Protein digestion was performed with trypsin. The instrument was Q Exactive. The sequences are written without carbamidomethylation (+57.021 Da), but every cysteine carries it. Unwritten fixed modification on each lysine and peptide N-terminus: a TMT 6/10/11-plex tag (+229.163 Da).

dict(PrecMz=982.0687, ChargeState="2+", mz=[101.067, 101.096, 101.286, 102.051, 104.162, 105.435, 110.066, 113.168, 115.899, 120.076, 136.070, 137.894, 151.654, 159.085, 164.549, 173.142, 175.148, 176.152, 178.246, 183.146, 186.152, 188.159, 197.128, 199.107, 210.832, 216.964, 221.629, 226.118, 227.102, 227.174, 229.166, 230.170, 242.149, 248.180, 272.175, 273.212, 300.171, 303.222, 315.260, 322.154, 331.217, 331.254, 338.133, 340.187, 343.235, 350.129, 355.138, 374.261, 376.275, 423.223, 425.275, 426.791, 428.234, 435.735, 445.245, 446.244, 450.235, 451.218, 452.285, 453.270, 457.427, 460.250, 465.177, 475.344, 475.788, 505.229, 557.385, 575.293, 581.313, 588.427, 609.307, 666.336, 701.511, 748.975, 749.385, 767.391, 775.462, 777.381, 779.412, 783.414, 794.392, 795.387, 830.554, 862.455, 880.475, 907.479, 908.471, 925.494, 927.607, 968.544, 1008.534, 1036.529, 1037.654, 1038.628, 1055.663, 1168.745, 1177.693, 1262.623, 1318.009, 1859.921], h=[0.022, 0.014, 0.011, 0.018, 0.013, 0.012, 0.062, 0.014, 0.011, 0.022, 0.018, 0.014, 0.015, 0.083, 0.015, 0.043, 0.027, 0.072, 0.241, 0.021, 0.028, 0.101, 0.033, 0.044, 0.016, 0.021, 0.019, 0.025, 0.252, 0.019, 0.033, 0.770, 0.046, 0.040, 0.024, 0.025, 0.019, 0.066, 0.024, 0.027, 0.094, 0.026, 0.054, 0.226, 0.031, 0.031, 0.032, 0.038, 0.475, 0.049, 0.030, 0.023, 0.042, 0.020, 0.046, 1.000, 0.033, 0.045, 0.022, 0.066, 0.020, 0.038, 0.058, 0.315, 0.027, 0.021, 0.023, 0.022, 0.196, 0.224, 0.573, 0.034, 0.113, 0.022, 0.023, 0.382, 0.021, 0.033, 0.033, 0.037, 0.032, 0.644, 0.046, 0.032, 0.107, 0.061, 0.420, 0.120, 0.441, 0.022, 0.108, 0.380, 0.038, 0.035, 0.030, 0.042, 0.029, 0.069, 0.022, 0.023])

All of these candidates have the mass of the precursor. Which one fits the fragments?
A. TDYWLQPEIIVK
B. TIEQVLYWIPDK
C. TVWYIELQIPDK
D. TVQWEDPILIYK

Candidate A, TDYWLQPEIIVK. Match counts for b and y ions: 15 for A, 2 for B, 2 for C and 2 for D.

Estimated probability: 99%
Fragment ions:
199.107,int(PE-CO)
226.118,int(QP)
227.102,int(PE)
227.174,int(II)
230.170,intact tag
242.149,int(LQ)
272.175,int(WL-CO)
300.171,int(WL)
303.222,a1
331.217,b1
340.187,int(PEI)
376.275,y1
428.234,b2-H2O
446.244,b2
453.270,int(PEII)
465.177,int(DYW)
475.344,y2
581.313,a3
588.427,y3
609.307,b3
701.511,y4
767.391,a4
777.381,b4-H2O
795.387,b4
830.554,y5
880.475,a5
908.471,b5
927.607,y6
1008.534,a6
1036.529,b6
1037.654,y7-H2O
1055.663,y7
1168.745,y8
1262.623,b8